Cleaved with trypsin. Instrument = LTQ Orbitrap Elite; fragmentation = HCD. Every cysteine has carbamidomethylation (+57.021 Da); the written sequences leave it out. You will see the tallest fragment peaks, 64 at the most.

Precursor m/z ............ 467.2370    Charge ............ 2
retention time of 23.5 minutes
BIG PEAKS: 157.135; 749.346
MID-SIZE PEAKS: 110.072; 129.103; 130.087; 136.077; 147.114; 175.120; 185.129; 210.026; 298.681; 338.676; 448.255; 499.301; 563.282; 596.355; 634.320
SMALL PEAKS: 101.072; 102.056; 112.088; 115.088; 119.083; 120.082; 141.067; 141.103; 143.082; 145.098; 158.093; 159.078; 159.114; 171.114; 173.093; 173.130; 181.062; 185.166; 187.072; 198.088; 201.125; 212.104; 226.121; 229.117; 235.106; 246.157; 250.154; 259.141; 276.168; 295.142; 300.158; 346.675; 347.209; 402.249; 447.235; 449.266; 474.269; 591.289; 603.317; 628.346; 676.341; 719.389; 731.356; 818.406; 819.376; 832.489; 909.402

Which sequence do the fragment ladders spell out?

The precursor, m/z 467.2370 with charge state 2+, has neutral mass 932.459 Da.

y ions: C-terminus first, starting mass water plus a proton (19.018):
y1 175.120: +156.102 = R
y2 276.168: +101.048 = T
y3 347.209: +71.041 = A
y4 448.255: +101.046 = T
y5 563.282: +115.027 = D
y6 634.320: +71.038 = A
y7 749.346: +115.026 = D
Delta (MH+ - last y): 184.12 = a gap that could be A + L/I

The b series goes from the N-terminus, and its starting value is a proton (1.007):
b2 185.129: +184.122 = a gap that could be A + L/I
b3 300.158: +115.029 = D

What the steps support is [184.122 Da]DADTATR; they leave the rest open.

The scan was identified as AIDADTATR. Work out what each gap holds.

AI weighs 184.121, for the gap of 184.122.
The whole peptide comes to 932.456 Da, against 932.459 measured.

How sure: secure
Explained peaks:
175.12 y1
276.17 y2
347.21 y3
448.26 y4
563.28 y5
634.32 y6
749.35 y7
185.13 b2
300.16 b3
158.09 y1-NH3
259.14 y2-NH3
157.14 a2
145.10 int TA-CO
159.08 int DA-CO
173.09 int TA
187.07 int DA
112.09 immonium R-NH3